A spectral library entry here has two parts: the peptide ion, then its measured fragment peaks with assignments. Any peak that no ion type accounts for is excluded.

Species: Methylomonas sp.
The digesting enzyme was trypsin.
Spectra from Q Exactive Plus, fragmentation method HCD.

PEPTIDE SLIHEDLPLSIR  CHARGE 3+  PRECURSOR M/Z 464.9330
942.527:113 (y8)
813.481:73 (y7)
808.420:237 (b7)
790.416:43 (b7-H2O)
780.424:106 (a7)
698.459:89 (y6)
695.336:785 (b6)
677.325:86 (b6-H2O)
585.372:1000 (y5)
580.310:141 (b5)
568.347:70 (y5-NH3)
567.365:45 (y5-H2O)
540.297:86 (y9^2)
495.220:427 (int(IHED))
488.320:904 (y4)
471.295:52 (y4-NH3)
470.311:63 (y4-H2O)
451.267:177 (b4)
423.272:58 (a4)
382.136:554 (int(HED))
380.193:73 (int(IHE))
375.235:993 (y3)
364.125:147 (int(HED-H2O))
358.208:94 (y3-NH3)
298.176:82 (int(PLS))
296.196:36 (b3-H2O)
293.190:341 (y5^2)
288.203:90 (y2)
280.166:47 (int(PLS-H2O))
271.177:87 (y2-NH3)
267.109:141 (int(HE))
251.150:218 (int(IH))
249.099:36 (int(HE-H2O))
239.114:47 (int(HE-CO))
223.156:54 (int(IH-CO))
211.144:123 (int(LP))
201.124:292 (b2)
183.149:290 (int(LP-CO))
175.119:521 (y1)
173.129:818 (a2)
158.093:144 (y1-NH3)
110.072:599 (immonium H)
How sure: 0.99

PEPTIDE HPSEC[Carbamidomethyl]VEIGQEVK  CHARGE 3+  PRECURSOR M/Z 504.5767
839.332:152 (b7)
821.320:131 (b7-H2O)
802.429:205 (y7)
784.420:155 (y7-H2O)
710.291:188 (b6)
692.281:102 (b6-H2O)
682.301:76 (a6)
673.387:374 (y6)
611.224:531 (b5)
593.213:235 (b5-H2O)
583.226:63 (a5)
560.304:740 (y5)
486.256:63 (y4-NH3)
474.168:72 (int(PSEC[Carbamidomethyl]))
451.194:248 (b4)
433.182:144 (b4-H2O)
428.214:111 (int(EIGQ))
414.198:72 (int(GQEV))
375.224:113 (y3)
357.213:145 (y3-H2O)
315.130:355 (int(GQE))
314.135:52 (int(PSE))
304.141:115 (b3-H2O)
299.171:166 (int(IGQ))
258.109:70 (int(QE))
246.181:258 (y2)
240.098:50 (int(QE-H2O))
235.119:1000 (b2)
229.118:82 (int(VE))
201.124:60 (int(VE-CO))
186.087:365 (int(GQ))
147.113:243 (y1)
133.043:310 (immonium C(cam))
130.086:120 (y1-NH3)
129.103:158 (y1-H2O)
110.072:245 (immonium H)
102.055:376 (immonium E)
101.072:190 (immonium Q)
How sure: 0.99

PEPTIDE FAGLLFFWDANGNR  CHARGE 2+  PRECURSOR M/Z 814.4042
1409.699:92 (y12)
1352.671:38 (y11)
1239.592:470 (y10)
1222.572:38 (y10-NH3)
1126.508:905 (y9)
1109.483:58 (y9-NH3)
979.439:700 (y8)
962.420:48 (y8-NH3)
832.370:533 (y7)
646.291:271 (y6)
629.263:39 (y6-NH3)
531.264:708 (y5)
514.237:59 (y5-NH3)
502.303:70 (b5)
474.308:131 (a5)
460.227:83 (y4)
449.182:37 (int(FWD))
443.200:59 (y4-NH3)
431.264:36 (int(GLLF))
408.229:33 (int(LFF))
389.218:255 (b4)
361.224:455 (a4)
355.234:101 (int(AGLL))
346.184:78 (y3)
295.144:56 (int(FF))
289.161:30 (y2)
284.197:126 (int(GLL))
276.134:1000 (b3)
272.136:48 (y2-NH3)
267.149:64 (int(FF-CO))
261.160:98 (int(LF))
242.150:235 (int(AGL))
233.165:82 (int(LF-CO))
227.176:40 (int(LL))
219.113:438 (b2)
199.180:32 (int(LL-CO))
191.118:223 (a2)
175.119:136 (y1)
171.113:55 (int(GL))
159.092:36 (immonium W)
143.118:100 (int(GL-CO))
120.081:547 (immonium F)
How sure: 0.99